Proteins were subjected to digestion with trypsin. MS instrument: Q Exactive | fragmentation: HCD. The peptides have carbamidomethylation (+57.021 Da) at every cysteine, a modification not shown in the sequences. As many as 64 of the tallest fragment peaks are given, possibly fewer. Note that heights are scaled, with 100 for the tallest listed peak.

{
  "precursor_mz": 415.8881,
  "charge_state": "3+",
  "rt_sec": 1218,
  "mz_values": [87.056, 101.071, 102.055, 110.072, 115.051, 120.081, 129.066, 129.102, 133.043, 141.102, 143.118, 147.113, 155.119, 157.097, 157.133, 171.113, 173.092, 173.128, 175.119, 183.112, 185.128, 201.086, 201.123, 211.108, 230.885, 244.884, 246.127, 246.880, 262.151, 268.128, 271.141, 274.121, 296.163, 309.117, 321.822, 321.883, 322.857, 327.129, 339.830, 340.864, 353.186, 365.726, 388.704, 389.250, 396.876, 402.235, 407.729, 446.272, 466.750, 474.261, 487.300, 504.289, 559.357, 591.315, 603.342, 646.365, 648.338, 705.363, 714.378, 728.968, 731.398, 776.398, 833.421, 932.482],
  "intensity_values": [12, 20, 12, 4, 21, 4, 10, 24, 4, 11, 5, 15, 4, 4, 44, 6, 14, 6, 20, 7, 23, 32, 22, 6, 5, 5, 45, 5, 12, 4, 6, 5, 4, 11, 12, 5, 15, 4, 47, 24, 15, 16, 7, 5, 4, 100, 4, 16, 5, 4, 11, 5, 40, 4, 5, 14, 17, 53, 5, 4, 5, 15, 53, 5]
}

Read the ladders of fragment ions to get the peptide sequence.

The uncharged mass of the precursor at m/z 415.8881 (3+) is 1244.642 Da.

We read the y series from the C-terminus, starting from water plus a proton (19.018):
y1 175.119: +156.101 = R
y2 262.151: +87.032 = S
y 504.289: +242.138 = a mass that would fit E + L/I, or K + N
y 591.315: +87.026 = S
y 648.338: +57.023 = G
y 705.363: +57.025 = G
y 776.398: +71.035 = A
y 833.421: +57.023 = G
y 932.482: +99.061 = V
From the final y ion to the full peptide (MH+): 313.17 = an unresolved gap

Reading, N- to C-terminus: <gap 313.17>VGAGGS<gap 242.138>SR (unresolved stretches are given as masses).

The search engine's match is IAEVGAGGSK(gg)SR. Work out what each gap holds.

313.17 = IAE (calculated 313.164)
242.138 = K(gg) (calculated 242.138)
Calculated mass 1244.647 Da; observed 1244.642 Da.

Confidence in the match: firm
Fragment assignments: 175.119 [y1]; 262.151 [y2]; 504.289 [y3]; 591.315 [y4]; 296.163 [y4^2+]; 648.338 [y5]; 705.363 [y6]; 353.186 [y6^2+]; 776.398 [y7]; 388.704 [y7^2+]; 833.421 [y8]; 932.482 [y9]; 466.750 [y9^2+]; 185.128 [b2]; 157.133 [a2]; 102.055 [immonium E]